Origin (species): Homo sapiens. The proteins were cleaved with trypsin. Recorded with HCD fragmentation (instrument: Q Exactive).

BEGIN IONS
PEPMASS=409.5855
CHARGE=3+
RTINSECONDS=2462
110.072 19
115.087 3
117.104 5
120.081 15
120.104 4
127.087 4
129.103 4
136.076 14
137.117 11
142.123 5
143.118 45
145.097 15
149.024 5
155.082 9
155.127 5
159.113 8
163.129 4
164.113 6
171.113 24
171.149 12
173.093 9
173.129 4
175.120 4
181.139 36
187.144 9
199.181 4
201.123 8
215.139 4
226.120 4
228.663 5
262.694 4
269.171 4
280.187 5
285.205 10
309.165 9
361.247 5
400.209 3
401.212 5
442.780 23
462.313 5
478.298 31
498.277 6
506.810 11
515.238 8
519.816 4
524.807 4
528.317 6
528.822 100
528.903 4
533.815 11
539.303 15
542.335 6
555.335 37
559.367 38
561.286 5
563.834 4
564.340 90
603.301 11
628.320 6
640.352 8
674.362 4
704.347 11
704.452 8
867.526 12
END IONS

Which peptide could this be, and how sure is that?
VATAYR[Label:13C(6)]PPALR[Label:13C(6)] (prob. 99%)

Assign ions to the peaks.
immonium Y = 136.08, a2 = 143.12, internal AT-CO = 145.10, internal AT-H2O = 155.08, y1-H2O = 163.13, y1-NH3 = 164.11, b2 = 171.11, internal AT = 173.09, y1 = 181.14, y5++ = 280.19, y6++ = 361.25, y7++ = 442.78, y4 = 462.31, y8++ = 478.30, internal TAYR[Label:13C(6)] = 498.28, y9-H2O++ = 519.82, y9++ = 528.82, y5-NH3 = 542.34, y10-H2O++ = 555.34, y5 = 559.37, y10++ = 564.34, y7-NH3 = 867.53

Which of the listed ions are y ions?
y1, y4, y5, y6, y7, y8, y9 and y10.

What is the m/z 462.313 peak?
That peak, m/z 462.313, is y4: the last 4 residues (PALR), charge 1+.